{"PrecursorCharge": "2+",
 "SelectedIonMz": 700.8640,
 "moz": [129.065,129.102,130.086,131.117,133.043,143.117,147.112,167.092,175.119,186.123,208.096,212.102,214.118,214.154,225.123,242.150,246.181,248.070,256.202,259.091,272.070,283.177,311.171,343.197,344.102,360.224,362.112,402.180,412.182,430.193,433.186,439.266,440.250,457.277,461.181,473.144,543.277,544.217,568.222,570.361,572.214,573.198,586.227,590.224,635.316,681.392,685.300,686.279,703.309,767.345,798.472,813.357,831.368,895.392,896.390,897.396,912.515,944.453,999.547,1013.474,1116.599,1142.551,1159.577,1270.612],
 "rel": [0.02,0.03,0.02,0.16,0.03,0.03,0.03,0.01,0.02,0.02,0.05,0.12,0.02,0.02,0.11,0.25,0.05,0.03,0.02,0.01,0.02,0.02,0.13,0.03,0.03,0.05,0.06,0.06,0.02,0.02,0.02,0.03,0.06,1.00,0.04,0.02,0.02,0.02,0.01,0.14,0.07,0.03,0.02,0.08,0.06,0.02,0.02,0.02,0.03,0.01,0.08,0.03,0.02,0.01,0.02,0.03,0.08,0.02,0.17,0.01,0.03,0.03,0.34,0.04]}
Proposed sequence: LQC[+57.0215]SNVEIPNVK - confident, 99%
Modifications: carbamidomethylation on C3
Formula: C59H101N17O20S
Mass error: +0.4 ppm
Explained intensity: 80%
Bonds covered: 9 of 11
Precursor neutral mass: 1399.713 Da
Order not shown by the fragments: L1-Q2, V6-E7
Identified fragments:
129.102,y1-H2O
130.086,y1-NH3
133.043,imm C(cam)
147.112,y1
186.123,internal NV-CO
212.102,internal PN
214.118,internal NV
214.154,a2
225.123,b2-NH3
242.150,b2
246.181,y2
248.070,internal C[+57.0215]S
311.171,internal PNV
343.197,y3-NH3
344.102,internal C[+57.0215]SN-H2O
360.224,y3
362.112,internal C[+57.0215]SN
402.180,b3
430.193,internal SNVE
439.266,y4-H2O
440.250,y4-NH3
457.277,y4
461.181,internal C[+57.0215]SNV
570.361,y5
586.227,b5-NH3
635.316,y11-H2O++
681.392,y6-H2O
685.300,b6-NH3
798.472,y7
813.357,b7-H2O
831.368,b7
912.515,y8
944.453,b8
999.547,y9
1142.551,y10-NH3
1159.577,y10
1270.612,y11-NH3

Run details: Biological source: Plasmodium berghei anka. Sample details: strain: ANKA; extract: anti-HA co-immunoprecipitation.